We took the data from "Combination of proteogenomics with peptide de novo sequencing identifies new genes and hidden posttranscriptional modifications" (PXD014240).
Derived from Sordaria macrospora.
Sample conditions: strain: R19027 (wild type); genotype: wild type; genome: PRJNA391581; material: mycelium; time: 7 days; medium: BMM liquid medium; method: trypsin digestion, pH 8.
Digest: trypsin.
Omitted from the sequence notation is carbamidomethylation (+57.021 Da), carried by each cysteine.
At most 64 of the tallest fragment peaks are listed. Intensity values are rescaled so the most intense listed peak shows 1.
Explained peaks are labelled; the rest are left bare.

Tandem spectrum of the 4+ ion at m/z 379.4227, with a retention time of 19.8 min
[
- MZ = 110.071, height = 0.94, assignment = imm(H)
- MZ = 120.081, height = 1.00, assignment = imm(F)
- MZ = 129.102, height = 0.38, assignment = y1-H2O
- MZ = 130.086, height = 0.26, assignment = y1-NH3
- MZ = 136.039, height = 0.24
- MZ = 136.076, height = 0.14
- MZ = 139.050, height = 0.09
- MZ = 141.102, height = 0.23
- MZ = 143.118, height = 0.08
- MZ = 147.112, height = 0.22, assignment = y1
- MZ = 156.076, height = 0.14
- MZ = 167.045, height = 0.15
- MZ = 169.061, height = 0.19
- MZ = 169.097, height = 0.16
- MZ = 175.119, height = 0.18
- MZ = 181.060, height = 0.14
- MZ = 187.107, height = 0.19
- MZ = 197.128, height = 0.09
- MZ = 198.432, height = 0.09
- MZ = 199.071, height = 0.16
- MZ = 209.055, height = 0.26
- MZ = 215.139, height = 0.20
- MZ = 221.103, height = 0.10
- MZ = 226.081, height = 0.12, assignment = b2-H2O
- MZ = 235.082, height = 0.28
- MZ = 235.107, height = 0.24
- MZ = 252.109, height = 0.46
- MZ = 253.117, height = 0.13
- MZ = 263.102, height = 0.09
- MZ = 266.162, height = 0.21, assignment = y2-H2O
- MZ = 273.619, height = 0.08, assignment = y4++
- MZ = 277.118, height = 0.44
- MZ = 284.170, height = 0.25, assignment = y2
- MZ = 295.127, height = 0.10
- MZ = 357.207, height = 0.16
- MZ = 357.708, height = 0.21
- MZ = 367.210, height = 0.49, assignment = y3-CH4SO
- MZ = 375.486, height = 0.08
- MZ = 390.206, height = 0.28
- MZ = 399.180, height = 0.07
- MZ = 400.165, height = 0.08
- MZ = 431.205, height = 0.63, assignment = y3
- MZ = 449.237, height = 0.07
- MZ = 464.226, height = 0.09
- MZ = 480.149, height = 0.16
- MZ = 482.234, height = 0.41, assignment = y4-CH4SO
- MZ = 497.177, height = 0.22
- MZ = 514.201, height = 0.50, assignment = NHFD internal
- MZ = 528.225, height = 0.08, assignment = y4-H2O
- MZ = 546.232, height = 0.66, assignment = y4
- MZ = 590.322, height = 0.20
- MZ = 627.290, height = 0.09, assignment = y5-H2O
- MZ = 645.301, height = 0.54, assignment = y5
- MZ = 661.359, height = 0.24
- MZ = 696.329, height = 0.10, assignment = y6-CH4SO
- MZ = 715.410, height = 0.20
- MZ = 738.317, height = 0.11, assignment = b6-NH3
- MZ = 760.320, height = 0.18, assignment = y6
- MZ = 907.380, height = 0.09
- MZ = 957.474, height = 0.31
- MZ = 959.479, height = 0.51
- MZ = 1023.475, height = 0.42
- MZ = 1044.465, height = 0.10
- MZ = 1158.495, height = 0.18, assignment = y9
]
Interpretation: NELNHFDVDM(ox)HK [99%]
Formula: C64H95N19O22S; Monoisotopic mass: 1513.6620 Da; Explained intensity: 48%; Backbone bonds with an ion: 7 of 11; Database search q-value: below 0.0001; Protein: Uncharacterized protein (SMACR_03939, A0A8S9A350); Location: 109-120; Precursor neutral mass: 1513.662 Da